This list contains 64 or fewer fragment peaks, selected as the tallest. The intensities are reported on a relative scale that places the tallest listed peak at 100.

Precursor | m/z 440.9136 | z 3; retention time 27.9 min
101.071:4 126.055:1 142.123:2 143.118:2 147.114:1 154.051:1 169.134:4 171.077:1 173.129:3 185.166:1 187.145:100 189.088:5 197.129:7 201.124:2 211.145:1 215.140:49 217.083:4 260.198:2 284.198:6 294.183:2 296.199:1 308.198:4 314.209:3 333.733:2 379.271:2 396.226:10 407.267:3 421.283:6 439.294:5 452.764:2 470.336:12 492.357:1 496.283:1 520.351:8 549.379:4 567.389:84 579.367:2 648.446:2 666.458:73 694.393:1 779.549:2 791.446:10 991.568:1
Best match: SEISLPDYLKR (confidence 0.90)
PTMs: none
Chemical formula: C59H97N15O19
Precursor mass error: +7.9 ppm
Backbone bonds with an ion: 6 of 10
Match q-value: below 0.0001
Organism: Nitratidesulfovibrio vulgaris
Fragment ions: 189.088 (a2); 217.083 (b2); 396.226 (y6^2); 452.764 (y7^2); 496.283 (y8^2); 579.367 (y4); 694.393 (y5); 791.446 (y6); 991.568 (y8)
Probable second peptide in the scan: TIVPPILK, charge 2, m/z 440.80; its peaks: 147.114 (y1); 215.140 (b2); 260.198 (y2); 314.209 (b3); 470.336 (y4); 567.389 (y5); 666.458 (y6)

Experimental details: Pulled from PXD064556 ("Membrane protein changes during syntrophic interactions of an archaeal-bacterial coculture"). The study covers Nitratidesulfovibrio vulgaris str. Hildenborough and Methanococcus maripaludis S2. Sample conditions: material: whole cells; medium: CCMA medium, anaerobic, 37 °C; time: stationary phase. Digestion: trypsin. The mass spectrometer used was Orbitrap Exploris 480, with HCD as the fragmentation method.